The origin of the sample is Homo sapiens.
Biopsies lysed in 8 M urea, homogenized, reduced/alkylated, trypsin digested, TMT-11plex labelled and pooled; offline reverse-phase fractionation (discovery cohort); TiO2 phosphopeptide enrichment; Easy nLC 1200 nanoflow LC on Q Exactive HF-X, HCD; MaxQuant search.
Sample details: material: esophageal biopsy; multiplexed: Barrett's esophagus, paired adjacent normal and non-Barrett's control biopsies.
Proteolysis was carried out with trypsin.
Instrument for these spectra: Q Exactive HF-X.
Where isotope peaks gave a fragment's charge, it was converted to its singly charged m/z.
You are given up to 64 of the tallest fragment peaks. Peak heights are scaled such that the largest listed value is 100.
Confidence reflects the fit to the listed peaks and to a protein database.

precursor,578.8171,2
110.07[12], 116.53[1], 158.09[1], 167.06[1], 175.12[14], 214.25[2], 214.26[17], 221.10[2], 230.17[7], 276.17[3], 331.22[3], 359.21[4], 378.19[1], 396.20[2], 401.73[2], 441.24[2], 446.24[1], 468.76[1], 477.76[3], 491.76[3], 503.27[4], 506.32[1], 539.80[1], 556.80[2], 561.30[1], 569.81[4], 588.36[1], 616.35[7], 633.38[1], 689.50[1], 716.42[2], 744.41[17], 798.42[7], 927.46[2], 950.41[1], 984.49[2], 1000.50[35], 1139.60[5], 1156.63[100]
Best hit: (+229.16)-ESGLQHTR
Conf.: very strong
Modifications: a TMT 6/10/11-plex tag on the N-terminus | Elemental formula: C45[13C]4H82N15[15N]O16 | Precursor error: -0.2 ppm | Backbone bonds with an ion: 7 of 7 | Source protein: Plakophilin-2 (PKP2, Q99959) | Position in protein: 728-735 | Observed mass: 1155.620 Da | Order not fixed by the main ion series: none
Ion assignments: 110.07 = imm(H); 158.09 = y1-NH3; 175.12 = y1; 230.17 = cleaved tag; 276.17 = y2; 331.22 = a1; 359.21 = b1; 396.20 = y3-NH3; 441.24 = b6²⁺; 446.24 = b2; 491.76 = b7²⁺; 503.27 = b3; 569.81 = prec-H2O²⁺; 588.36 = a4; 616.35 = b4; 716.42 = a5; 744.41 = b5; 798.42 = y7; 1156.63 = prec